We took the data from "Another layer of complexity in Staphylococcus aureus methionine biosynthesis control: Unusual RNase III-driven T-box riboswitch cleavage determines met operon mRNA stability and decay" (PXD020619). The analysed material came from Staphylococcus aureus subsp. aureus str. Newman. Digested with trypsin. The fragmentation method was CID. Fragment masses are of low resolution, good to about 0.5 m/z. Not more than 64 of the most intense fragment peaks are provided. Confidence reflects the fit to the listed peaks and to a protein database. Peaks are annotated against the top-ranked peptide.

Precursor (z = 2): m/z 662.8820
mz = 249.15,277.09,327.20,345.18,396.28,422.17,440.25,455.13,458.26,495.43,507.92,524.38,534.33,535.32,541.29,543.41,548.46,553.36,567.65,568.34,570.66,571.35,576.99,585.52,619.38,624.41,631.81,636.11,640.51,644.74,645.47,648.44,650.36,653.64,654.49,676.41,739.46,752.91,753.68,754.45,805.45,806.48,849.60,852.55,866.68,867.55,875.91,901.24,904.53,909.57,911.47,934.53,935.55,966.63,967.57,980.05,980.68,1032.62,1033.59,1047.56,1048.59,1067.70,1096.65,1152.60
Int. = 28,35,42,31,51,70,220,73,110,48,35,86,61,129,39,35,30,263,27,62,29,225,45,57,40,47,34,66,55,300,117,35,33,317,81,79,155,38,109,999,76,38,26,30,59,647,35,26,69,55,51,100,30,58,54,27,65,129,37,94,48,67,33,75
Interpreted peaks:
754.45: y7
867.55: y8
980.68: y9
541.29: y10++
345.18: b4
458.26: b5
571.35: b6
849.60: y8-H2O
327.20: b4-H2O
440.25: b5-H2O
650.36: b7-H2O
553.36: b6-H2O or y5-NH3
653.64: p-H2O++
Sequences that fit:
1) ATATIIPSSINTK(+8) 0.99
Monoisotopic mass: 1323.7489 Da | Mass error: +0.4 ppm | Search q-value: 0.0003 | Measured neutral mass: 1323.749 Da | Residues the ladder does not order: A1-A3, P7-K13